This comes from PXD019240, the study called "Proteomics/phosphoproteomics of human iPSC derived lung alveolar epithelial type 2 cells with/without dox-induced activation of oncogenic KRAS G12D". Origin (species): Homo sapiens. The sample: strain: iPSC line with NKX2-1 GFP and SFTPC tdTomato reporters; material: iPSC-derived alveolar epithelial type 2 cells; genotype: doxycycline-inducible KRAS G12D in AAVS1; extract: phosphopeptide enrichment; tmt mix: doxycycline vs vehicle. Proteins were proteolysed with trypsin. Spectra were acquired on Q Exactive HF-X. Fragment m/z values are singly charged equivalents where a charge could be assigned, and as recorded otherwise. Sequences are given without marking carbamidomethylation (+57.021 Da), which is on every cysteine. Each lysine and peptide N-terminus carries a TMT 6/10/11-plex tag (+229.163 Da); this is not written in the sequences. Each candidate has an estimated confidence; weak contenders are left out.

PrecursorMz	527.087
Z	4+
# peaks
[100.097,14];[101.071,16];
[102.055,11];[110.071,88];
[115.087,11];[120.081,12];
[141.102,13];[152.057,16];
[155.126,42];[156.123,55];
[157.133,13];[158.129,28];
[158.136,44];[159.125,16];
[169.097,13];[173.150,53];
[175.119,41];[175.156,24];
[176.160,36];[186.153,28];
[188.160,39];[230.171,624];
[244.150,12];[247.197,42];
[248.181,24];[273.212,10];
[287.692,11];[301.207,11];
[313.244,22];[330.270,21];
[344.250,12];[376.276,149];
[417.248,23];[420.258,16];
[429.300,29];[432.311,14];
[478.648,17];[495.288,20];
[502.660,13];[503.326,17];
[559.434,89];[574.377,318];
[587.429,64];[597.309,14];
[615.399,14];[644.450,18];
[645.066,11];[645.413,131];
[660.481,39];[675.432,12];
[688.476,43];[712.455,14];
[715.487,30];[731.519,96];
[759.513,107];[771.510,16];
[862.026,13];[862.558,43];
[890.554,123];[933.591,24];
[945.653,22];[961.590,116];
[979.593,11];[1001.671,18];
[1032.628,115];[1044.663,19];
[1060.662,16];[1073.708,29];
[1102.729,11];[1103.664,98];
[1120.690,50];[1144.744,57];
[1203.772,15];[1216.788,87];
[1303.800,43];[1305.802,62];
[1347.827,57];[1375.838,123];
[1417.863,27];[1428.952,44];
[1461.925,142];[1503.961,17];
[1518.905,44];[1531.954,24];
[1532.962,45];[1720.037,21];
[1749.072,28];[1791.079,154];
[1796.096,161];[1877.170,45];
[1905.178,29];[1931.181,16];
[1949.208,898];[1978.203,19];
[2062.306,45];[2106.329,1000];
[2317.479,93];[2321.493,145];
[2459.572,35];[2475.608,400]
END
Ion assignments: y1 = 376.276 | y3 = 574.377 | y3²⁺ = 287.692 | y4 = 645.413 | y6 = 1073.708 | y7 = 1144.744 | y10 = 1417.863 | y11 = 1518.905 | b1 = 587.429 | b2 = 688.476 | b3 = 759.513 | b4 = 890.554 | b5 = 961.590 | b6 = 1032.628 | b7 = 1103.664 | b9 = 1531.954 | a1 = 559.434 | a2 = 660.481 | a3 = 731.519 | a4 = 862.558 | a5 = 933.591 | a9 = 1503.961 | intact tag = 230.171
Proposed peptide: KTAMAAAKAPTK
Est. probability: 99%
Next best: none close
Mods: only the fixed ones
Molecular formula: C83[13C]16H173N19[15N]4O23S
Calculated mass: 2104.3214 Da
Share of listed intensity explained: 33%
Backbone bonds with an ion: 10 of 11
Protein: Large ribosomal subunit protein eL24 (RPL24, P83731)
Species: Homo sapiens
Residues the ladder does not order: P10-T11